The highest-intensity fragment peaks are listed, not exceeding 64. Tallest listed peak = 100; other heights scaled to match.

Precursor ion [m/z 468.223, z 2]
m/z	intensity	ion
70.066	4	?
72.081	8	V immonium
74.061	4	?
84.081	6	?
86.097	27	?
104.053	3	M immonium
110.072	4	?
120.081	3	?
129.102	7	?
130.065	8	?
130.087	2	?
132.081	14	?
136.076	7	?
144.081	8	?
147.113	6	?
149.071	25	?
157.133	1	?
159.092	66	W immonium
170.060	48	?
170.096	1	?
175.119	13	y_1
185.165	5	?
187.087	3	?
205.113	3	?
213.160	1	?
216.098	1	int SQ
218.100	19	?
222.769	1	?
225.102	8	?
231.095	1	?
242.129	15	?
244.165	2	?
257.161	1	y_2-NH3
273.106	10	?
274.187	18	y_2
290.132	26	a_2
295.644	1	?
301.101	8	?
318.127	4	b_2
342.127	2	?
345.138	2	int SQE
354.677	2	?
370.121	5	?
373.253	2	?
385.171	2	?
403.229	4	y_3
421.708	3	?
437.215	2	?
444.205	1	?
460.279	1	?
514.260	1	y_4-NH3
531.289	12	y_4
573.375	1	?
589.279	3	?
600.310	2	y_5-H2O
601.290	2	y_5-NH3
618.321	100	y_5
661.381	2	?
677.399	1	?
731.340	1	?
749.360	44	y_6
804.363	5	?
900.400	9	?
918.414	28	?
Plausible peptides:
1) WMSQEVR, almost certain
PTMs: none
Formula: C40H62N12O12S
Monoisotopic mass: 934.4331 Da
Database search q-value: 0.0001
Observed mass: 934.431 Da
Order taken from the database: none

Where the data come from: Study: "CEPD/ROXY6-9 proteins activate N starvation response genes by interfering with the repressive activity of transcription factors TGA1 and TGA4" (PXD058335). The sample under study is from Arabidopsis thaliana. Sample details: strain: Col-0; material: root; treatment: biotin 150 µM, 1 h; extract: streptavidin pull-down of biotinylated proteins. Digestion: trypsin. Data acquired on Q Exactive HF. Where isotope peaks gave a fragment's charge, it was converted to its singly charged m/z.